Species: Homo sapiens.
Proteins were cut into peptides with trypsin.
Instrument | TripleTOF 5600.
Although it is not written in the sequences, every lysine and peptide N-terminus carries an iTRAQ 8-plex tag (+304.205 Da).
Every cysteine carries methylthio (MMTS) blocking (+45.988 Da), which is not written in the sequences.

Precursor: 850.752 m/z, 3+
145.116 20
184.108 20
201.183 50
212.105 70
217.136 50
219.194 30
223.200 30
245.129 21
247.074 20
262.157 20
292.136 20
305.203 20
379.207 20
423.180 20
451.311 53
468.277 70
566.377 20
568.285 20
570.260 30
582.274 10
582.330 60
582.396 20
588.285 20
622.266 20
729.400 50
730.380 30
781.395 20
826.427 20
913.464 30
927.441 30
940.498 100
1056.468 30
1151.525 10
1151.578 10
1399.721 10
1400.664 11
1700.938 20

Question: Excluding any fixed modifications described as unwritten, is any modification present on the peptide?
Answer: Negative.

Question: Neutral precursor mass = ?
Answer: (m/z − 1.00728) × 3 = 2549.234 Da.

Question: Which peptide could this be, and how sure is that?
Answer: YNFPNPNPFVEDDMDK, confident, 99%

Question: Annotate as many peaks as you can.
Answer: 451.311 = y(1), 927.441 = y(5), 1056.468 = y(6), 468.277 = b(1), 582.330 = b(2), 729.400 = b(3), 826.427 = b(4), 940.498 = b(5), 1151.578 = b(7)